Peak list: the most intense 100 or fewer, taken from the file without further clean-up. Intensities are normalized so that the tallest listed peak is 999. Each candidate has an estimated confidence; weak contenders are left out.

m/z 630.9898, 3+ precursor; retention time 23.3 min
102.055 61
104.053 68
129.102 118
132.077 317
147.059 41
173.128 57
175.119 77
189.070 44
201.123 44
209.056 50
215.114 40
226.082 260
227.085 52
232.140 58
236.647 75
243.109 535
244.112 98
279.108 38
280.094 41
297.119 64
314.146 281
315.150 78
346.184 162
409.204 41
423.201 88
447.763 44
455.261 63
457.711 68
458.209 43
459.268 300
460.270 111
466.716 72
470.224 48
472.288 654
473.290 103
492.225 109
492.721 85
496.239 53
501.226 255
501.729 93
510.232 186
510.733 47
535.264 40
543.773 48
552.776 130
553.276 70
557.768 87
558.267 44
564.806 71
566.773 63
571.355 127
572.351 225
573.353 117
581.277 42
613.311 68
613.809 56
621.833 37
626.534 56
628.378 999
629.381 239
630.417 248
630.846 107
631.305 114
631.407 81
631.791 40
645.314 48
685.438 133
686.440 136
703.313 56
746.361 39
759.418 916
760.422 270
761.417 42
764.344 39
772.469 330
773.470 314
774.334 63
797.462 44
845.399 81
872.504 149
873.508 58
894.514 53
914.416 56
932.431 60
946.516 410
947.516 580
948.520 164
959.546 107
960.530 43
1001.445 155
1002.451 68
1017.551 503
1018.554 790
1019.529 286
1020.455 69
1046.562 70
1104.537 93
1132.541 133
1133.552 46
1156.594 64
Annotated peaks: y1 at 175.119, y4 at 472.288, y4²⁺ at 236.647, y5 at 571.355, y6 at 628.378, y7 at 759.418, y8 at 872.504, y10 at 1046.562, b5 at 645.314, b7 at 845.399, b7²⁺ at 423.201, b8 at 932.431, b8²⁺ at 466.716, b9²⁺ at 510.232, b10 at 1132.541, b10²⁺ at 566.773, y4-NH3 at 455.261, b8-H2O at 914.416, b8-H2O²⁺ at 457.711, b9-H2O at 1001.445, b9-H2O²⁺ at 501.226, b10-H2O²⁺ at 557.768, E immonium at 102.055, M immonium at 104.053, b8-H2O²⁺ isotope at 458.209, y4 isotope at 473.290, b9-H2O²⁺ isotope at 501.729, b9²⁺ isotope at 510.733, b10-H2O²⁺ isotope at 558.267, y6 isotope at 629.381, y7 isotope at 760.422, y8 isotope at 873.508, b9-H2O isotope at 1002.451, b10 isotope at 1133.552
Proposed peptide: RKQCEEASSIMGVPSLR (very high, 99%)
Modified residues: none; Chemical formula: C77H135N25O26S2; Matched intensity: 38%; Cleavages seen: 9 of 16; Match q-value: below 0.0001

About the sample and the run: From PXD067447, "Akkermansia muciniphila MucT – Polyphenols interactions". In terms of species, the sample is from Akkermansia muciniphila ATCC BAA-835. Sample conditions: strain: MucT (ATCC BAA-835); material: cells; medium: basal medium; treatment: vehicle control; time: 12 h. Digest: trypsin. Peptides were fragmented with HCD and the spectra were recorded on Orbitrap Exploris 480.